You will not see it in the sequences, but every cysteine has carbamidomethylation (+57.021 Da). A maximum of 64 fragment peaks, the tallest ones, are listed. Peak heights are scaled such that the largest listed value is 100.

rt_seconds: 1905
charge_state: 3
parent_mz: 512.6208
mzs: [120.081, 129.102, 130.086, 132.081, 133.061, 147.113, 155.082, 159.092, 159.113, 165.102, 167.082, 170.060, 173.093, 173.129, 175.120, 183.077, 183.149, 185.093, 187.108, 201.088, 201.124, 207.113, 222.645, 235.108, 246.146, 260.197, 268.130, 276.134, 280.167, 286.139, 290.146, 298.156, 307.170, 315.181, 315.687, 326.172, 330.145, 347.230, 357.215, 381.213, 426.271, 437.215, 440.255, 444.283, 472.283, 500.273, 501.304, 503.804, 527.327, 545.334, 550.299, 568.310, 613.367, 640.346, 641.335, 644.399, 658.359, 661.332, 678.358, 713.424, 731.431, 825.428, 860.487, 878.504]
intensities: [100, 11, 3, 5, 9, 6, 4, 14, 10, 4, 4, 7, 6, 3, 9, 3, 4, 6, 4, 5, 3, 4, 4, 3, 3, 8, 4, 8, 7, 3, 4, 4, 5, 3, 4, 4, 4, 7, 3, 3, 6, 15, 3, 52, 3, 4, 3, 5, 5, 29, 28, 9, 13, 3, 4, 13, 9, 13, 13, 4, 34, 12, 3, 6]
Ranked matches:
#1 WKETLFSVTPSLK: 0.99
PTMs: none | Monoisotopic mass: 1534.8395 Da | Precursor mass error: +0.7 ppm | Matched intensity: 63% | Cleavages seen: 9 of 12 | Order taken from the database: W1-K2, E3-L5
Ions assigned: 120.081 -> imm. F, 129.102 -> y1-H2O, 130.086 -> y1-NH3, 147.113 -> y1, 159.092 -> imm. W, 159.113 -> int SV-CO, 167.082 -> int PS-H2O, 173.129 -> int VT-CO, 185.093 -> int PS, 187.108 -> int SV, 201.124 -> int VT, 207.113 -> int FS-CO, 222.645 -> y4^2, 235.108 -> int FS, 260.197 -> y2, 268.130 -> int TPS-H2O, 286.139 -> int TPS, 298.156 -> b2-NH3, 315.181 -> b2, 347.230 -> y3, 357.215 -> y7-H2O^2, 426.271 -> y4-H2O, 444.283 -> y4, 527.327 -> y5-H2O, 545.334 -> y5, 640.346 -> b5-H2O, 641.335 -> b5-NH3, 644.399 -> y6, 658.359 -> b5, 713.424 -> y7-H2O, 731.431 -> y7, 860.487 -> y8-H2O, 878.504 -> y8

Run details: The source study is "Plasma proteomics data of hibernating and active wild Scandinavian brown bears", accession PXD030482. Species of origin: Ursus arctos arctos. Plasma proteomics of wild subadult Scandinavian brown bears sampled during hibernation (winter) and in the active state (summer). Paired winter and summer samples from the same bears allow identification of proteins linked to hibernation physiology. Protease used: trypsin. Instrument: Q Exactive HF, HCD.